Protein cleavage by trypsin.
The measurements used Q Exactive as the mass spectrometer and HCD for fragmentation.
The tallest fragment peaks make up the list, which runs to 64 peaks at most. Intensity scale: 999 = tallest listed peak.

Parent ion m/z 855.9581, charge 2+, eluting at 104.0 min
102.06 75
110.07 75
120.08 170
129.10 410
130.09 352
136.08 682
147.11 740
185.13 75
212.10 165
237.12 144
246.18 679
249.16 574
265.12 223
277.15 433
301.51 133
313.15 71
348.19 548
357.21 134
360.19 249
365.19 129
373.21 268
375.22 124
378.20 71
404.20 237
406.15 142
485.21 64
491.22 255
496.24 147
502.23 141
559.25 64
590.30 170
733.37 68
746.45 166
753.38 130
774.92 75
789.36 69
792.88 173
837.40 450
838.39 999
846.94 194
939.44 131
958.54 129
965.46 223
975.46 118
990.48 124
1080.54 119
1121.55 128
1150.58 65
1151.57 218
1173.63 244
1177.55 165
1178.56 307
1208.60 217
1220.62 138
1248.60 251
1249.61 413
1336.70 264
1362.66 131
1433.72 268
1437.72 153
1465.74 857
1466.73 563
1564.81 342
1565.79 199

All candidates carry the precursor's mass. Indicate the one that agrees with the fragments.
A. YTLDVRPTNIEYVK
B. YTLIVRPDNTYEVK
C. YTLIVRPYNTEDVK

B, i.e. YTLIVRPDNTYEVK.

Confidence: near certain, 99%
Peak annotations:
y1 147.11
y2 246.18
y3 375.22
y6 753.38
y8 965.46
y9 1121.55
y10 1220.62
b2 265.12
b3 378.20
b6 746.45
b8 958.54
b10 1173.63
b11 1336.70
b12 1465.74
b12^2 733.37
b13 1564.81
y1-18 129.10
y1-17 130.09
y3-18 357.21
b3-18 360.19
a2 237.12
prec-18^2 846.94
E immonium 102.06
Y immonium 136.08